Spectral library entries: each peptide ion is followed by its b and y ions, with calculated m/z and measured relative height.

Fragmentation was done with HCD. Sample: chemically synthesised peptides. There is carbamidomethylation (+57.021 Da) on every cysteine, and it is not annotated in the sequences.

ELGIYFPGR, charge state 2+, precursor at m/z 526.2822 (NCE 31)
175.119 1300 [y1], 243.134 900 [b2], 300.155 1600 [b3]
320.166 200 [y5(2+)], 329.193 3401 [y3], 476.262 3701 [y4]
639.325 10000 [y5], 752.409 700 [y6], 809.430 5200 [y7]
922.515 100 [y8]

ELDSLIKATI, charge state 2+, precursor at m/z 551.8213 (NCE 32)
132.102 6602 [y1], 233.150 3401 [y2], 243.134 3401 [b2]
304.187 600 [y3], 358.161 1000 [b3], 432.282 10000 [y4]
445.193 1400 [b4], 545.366 8398 [y5], 558.277 1000 [b5]
658.450 1801 [y6], 671.361 600 [b6], 745.482 3201 [y7]
860.509 4800 [y8], 870.493 1400 [b8], 971.541 1200 [b9]

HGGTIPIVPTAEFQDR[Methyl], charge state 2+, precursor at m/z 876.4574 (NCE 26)
189.135 600 [y1], 195.088 900 [b2], 252.109 200 [b3]
353.157 1000 [b4], 466.241 6401 [b5], 563.294 100 [b6]
643.841 400 [y11(2+)], 676.378 600 [b7], 775.446 1801 [b8]
977.469 3000 [y8], 1076.537 900 [y9], 1189.621 400 [y10]
1286.674 10000 [y11], 1399.758 600 [y12], 1557.827 600 [y14]

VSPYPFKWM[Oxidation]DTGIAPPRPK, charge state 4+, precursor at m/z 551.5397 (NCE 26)
147.113 100 [y1], 187.108 3999 [b2], 244.166 100 [y2]
284.160 100 [b3], 297.690 3899 [y5(2+)], 333.208 1200 [y6(2+)]
400.267 100 [y3], 447.224 300 [b4], 462.240 100 [y12(3+)]
468.785 400 [y9(2+)], 497.319 2700 [y4], 586.312 10000 [y15(3+)]
594.372 8501 [y5], 599.816 100 [y11(2+)], 640.666 1000 [y16(3+)]
665.409 2500 [y6], 673.017 4299 [y17(3+)], 692.856 200 [y12(2+)]
702.028 800 [y18(3+)], 713.329 500 [b12(2+)], 756.903 300 [y13(2+)]
778.493 200 [y7], 830.437 300 [y14(2+)], 835.515 500 [y8]
878.964 6201 [y15(2+)], 960.495 400 [y16(2+)]

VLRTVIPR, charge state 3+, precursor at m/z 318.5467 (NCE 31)
136.589 200 [y2(2+)], 175.119 3201 [y1], 213.160 100 [b2]
235.658 200 [b4(2+)], 272.172 6401 [y2], 369.261 600 [b3]
371.240 2100 [y6(2+)], 385.256 1200 [y3], 427.782 10000 [y7(2+)]
470.309 1801 [b4], 484.324 500 [y4], 569.377 2100 [b5]
585.372 1500 [y5]

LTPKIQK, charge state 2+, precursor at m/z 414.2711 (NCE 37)
147.113 9683 [y1], 215.139 4841 [b2], 275.171 6528 [y2]
307.205 4106 [y5(2+)], 357.729 316 [y6(2+)], 388.255 10000 [y3]
440.287 632 [b4], 516.350 4631 [y4], 613.403 9683 [y5]
714.451 421 [y6]